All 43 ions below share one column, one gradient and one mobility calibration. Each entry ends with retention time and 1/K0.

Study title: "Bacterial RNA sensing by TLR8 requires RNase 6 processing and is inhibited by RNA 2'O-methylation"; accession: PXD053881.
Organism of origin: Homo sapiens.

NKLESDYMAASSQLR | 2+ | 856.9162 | 42.5 min | 1.065
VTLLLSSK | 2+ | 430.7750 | 39.5 min | 0.782
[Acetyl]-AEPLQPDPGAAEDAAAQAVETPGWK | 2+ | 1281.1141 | 83.2 min | 1.335
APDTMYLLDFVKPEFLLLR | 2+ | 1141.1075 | 94.5 min | 1.345
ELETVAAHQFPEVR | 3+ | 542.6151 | 46.1 min | 0.820
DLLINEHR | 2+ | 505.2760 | 23.1 min | 0.847
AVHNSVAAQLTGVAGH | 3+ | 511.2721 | 34.2 min | 0.801
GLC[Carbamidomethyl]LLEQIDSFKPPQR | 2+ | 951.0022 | 78.1 min | 1.196
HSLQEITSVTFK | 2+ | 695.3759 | 49.9 min | 0.970
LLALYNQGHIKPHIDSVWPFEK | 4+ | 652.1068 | 73.2 min | 0.939
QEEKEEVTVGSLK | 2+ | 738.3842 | 19.9 min | 1.016
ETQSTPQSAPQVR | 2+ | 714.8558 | 11.7 min | 0.964
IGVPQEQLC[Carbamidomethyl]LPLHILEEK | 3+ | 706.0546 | 82.7 min | 0.922
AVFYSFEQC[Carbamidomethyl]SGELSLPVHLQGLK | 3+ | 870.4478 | 84.3 min | 1.104
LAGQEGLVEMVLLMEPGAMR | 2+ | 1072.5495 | 93.8 min | 1.210
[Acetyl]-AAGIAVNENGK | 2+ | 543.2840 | 46.6 min | 0.904
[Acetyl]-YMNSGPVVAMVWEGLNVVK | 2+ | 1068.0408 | 95.3 min | 1.214
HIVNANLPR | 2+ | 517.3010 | 16.9 min | 0.888
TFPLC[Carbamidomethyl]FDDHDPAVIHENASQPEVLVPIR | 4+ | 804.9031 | 80.0 min | 0.948
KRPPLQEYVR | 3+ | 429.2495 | 13.2 min | 0.730
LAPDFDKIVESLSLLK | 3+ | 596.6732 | 90.7 min | 0.874
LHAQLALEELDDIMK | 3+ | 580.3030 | 80.8 min | 0.817
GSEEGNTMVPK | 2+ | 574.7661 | 12.2 min | 0.885
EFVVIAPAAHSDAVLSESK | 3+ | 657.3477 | 60.6 min | 0.879
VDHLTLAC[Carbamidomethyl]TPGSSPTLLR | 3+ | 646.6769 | 59.1 min | 0.885
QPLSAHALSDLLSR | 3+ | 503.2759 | 67.3 min | 0.761
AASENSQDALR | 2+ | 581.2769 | 7.8 min | 0.867
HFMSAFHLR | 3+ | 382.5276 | 35.4 min | 0.726
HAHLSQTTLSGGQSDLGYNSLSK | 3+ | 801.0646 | 36.5 min | 0.943
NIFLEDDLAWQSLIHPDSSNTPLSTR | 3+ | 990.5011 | 88.3 min | 1.019
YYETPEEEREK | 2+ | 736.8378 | 9.6 min | 0.972
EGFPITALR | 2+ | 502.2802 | 59.2 min | 0.812
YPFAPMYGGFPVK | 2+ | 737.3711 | 76.6 min | 1.004
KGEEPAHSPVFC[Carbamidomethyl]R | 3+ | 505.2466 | 12.0 min | 0.808
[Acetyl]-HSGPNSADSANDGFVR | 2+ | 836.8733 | 22.9 min | 1.036
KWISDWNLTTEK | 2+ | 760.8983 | 57.1 min | 1.017
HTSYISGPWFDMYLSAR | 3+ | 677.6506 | 81.6 min | 0.876
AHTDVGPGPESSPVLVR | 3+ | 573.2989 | 33.4 min | 0.845
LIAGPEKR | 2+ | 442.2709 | 7.4 min | 0.801
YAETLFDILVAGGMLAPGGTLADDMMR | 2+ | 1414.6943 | 95.3 min | 1.408
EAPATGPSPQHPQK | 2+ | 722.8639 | 6.8 min | 0.977
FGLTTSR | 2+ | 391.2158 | 20.8 min | 0.755
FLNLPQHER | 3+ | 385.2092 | 28.1 min | 0.734